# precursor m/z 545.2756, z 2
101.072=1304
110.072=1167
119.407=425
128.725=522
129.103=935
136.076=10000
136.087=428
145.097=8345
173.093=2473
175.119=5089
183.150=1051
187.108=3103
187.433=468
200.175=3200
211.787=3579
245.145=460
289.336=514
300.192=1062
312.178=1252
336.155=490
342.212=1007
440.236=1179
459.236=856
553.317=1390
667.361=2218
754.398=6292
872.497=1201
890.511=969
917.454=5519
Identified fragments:
m/z 175.119: y(1) +R
m/z 312.178: y(2) +H
m/z 440.236: y(3) +Q
m/z 553.317: y(4) +L
m/z 667.361: y(5) +N
m/z 754.398: y(6) +S
m/z 917.454: y(7) +Y
m/z 459.236: y(7)++
m/z 173.093: b(2) +TA
m/z 336.155: b(3) +Y
m/z 145.097: a(2)
m/z 101.072: Q immonium
m/z 110.072: H immonium
m/z 136.076: Y immonium
Possible identities: {"TAYSNLQHR": "99%"}
Monoisotopic mass: 1088.5363 Da
Error: +0.3 ppm
Explained intensity: 72%
Source protein: Cysteine--tRNA ligase (cysS, Q06752)
Organism: Bacillus subtilis
Neutral mass: 1088.537 Da

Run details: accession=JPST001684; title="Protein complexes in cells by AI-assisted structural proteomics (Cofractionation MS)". The sample was taken from Bacillus subtilis subsp. subtilis str. 168. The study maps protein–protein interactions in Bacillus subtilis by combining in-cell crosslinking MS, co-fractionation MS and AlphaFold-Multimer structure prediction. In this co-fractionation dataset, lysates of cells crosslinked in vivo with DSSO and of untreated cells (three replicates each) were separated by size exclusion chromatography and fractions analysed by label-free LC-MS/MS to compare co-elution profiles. Sample details: strain: 168. The digest was prepared with trypsin. Data were collected on Q Exactive.